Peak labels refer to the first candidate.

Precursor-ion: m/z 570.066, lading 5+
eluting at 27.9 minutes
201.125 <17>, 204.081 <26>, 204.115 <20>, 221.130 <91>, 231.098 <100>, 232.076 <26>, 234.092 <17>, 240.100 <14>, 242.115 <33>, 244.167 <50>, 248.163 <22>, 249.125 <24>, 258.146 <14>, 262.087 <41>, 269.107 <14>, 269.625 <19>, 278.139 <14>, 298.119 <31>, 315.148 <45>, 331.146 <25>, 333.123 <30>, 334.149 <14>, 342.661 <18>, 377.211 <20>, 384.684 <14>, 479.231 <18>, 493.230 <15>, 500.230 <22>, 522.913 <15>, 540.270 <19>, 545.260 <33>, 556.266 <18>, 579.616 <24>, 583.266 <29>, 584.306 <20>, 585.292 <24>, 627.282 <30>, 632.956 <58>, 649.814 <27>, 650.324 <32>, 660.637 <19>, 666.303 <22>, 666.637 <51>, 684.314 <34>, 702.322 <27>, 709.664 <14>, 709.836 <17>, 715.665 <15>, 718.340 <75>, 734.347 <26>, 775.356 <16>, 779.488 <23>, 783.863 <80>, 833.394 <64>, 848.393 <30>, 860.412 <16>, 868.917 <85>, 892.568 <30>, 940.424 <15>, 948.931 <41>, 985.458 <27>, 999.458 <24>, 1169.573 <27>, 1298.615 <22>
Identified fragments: y4 = 540.270, y5 = 734.347, y6 = 848.393, y7 = 985.458, y7^2 = 493.230, y9 = 1169.573, y9^2 = 585.292, y10 = 1298.615, y10^2 = 649.814, y11^2 = 718.340, y11^3 = 479.231, y12^2 = 783.863, y12^3 = 522.913, y13^2 = 833.394, y14^2 = 868.917, y14^3 = 579.616, y15^2 = 948.931, y15^3 = 632.956, y16^2 = 999.458, y16^3 = 666.637, y17^3 = 715.665, b2 = 315.148, b4 = 500.230, b6 = 702.322, y2-18 = 258.146, y11-17^2 = 709.836, y12-17^2 = 775.356, y14-17^2 = 860.412, y15-17^2 = 940.424, b2-17 = 298.119, b5-18 = 583.266, b6-18 = 684.314, internal C[+57.0215]A-28 = 204.081, internal TF-28 = 221.130, internal TE = 231.098, internal C[+57.0215]A = 232.076, internal TC[+57.0215]-28 = 234.092, internal TF = 249.125, internal TC[+57.0215] = 262.087, internal MH = 269.107, internal C[+57.0215]AV = 331.146, internal TC[+57.0215]A = 333.123
Candidate: WQQGTTFTC[+57.0215]AVMHEALHNH[+57.0215]YTEK
P(correct): 90%
Next best: none
Formula: C124H180N36O38S2 | Explained intensity: 74% | Bonds covered: 15 of 22 | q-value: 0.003

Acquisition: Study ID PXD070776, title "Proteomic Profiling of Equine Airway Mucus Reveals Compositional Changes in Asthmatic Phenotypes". Taxonomy: Equus caballus. Sample details: material: airway mucus from bronchoalveolar lavage fluid; extract: Alcian Blue precipitated mucus pellet, FASP tryptic digest. Cleavage enzyme: trypsin. Instrument: Q Exactive HF (fragmentation by HCD).